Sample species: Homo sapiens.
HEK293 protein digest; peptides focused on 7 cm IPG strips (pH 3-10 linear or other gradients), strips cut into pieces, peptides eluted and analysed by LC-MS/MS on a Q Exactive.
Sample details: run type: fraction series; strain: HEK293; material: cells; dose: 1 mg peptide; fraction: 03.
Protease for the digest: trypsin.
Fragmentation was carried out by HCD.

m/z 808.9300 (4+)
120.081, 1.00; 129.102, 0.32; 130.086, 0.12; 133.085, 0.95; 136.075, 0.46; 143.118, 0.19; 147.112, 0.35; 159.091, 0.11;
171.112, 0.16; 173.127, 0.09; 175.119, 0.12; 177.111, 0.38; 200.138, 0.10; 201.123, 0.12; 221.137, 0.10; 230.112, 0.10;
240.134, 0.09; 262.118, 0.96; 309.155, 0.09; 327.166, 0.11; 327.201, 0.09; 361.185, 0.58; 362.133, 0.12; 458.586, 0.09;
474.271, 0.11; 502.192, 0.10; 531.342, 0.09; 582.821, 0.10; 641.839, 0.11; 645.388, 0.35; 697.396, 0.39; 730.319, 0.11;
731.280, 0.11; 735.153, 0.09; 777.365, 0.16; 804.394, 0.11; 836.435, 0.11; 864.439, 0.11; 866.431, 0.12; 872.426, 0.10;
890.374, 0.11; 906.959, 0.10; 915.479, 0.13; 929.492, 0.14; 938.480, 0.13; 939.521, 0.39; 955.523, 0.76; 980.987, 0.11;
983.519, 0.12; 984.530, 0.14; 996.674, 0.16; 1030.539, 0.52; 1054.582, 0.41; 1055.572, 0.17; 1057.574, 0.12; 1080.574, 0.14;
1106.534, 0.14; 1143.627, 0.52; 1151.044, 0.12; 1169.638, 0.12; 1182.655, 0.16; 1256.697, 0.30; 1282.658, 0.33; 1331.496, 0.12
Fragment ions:
mz,ion
147.112,y1 +K
531.342,y5
645.388,y6 +N
955.523,y8 +FY
1054.582,y9 +V
1182.655,y10 +Q
697.396,b6
939.521,b8 +LE
1282.658,b11 +TQN
641.839,b11++
129.102,y1-H2O
130.086,y1-NH3
201.123,y4-NH3++
938.480,y8-NH3
582.821,y10-H2O++
230.112,int GTA
120.081,imm(F)
136.075,imm(Y)
Peptide matches:
  RLLEQGLETQNPTQ(+0.98)VGTALQVFYNLGTLK (about even)
  RLLEQGLETQNPTQVGTALQVFYNLGTLK picked at isotope +1 (less likely)
Precursor neutral mass: 3231.691 Da